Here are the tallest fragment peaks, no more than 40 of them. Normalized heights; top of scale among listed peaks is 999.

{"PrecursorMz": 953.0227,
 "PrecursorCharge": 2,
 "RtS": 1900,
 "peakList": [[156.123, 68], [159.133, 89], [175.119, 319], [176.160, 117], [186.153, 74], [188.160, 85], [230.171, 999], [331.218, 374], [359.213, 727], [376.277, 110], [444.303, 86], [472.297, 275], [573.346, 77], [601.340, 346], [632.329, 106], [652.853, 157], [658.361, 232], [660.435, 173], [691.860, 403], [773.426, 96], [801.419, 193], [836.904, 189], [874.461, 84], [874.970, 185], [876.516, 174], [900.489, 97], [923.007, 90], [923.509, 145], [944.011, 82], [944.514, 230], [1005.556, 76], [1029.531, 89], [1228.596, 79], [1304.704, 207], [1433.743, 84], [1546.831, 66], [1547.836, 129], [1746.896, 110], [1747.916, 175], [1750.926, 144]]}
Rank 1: [TMT6plex]-ELEGE[Methyl]VESEQK[TMT6plex]R
Match probability: 0.90
Alternatives: nothing close
Modifications: a TMT 6/10/11-plex tag on the N-terminus, methylation on E5 and a TMT 6/10/11-plex tag on K11
Chemical formula: C75[13C]8H139N19[15N]2O29
Calculated monoisotopic mass: 1904.0257 Da
Precursor error: +2.7 ppm
Intensity explained: 68%
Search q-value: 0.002
Source protein: Myosin-2 (Myh2, G3UW82)
Protein's organism: Mus musculus
Residues the ladder does not order: S8-E9, Q10-K11
Peak annotations:
230.17,cleaved tag
359.21,b1
331.22,a1
601.34,b3
175.12,y1
472.30,b2
658.36,b4
944.51,precursor-NH3(2+)
1304.70,y9
801.42,b5
876.52,y5
660.44,y3
652.85,y9(2+)
900.49,b6
773.43,a5
1029.53,b7
444.30,a2
1433.74,y10
944.01,precursor-H2O(2+)
573.35,a3
1005.56,y6
1546.83,y11

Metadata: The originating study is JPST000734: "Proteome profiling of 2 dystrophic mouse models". The material is from Mus musculus. The sample: strain: C57BL/6 background; material: tibialis anterior muscle; health: mixed: healthy and Duchenne muscular dystrophy models; time: 16 weeks of age; multiplexed genotypes: wild type, mdx, mdx52 (3 mice each); fraction: IEF fraction 48. The digestion used trypsin. Tandem mass spectra were obtained on Q Exactive by means of HCD fragmentation.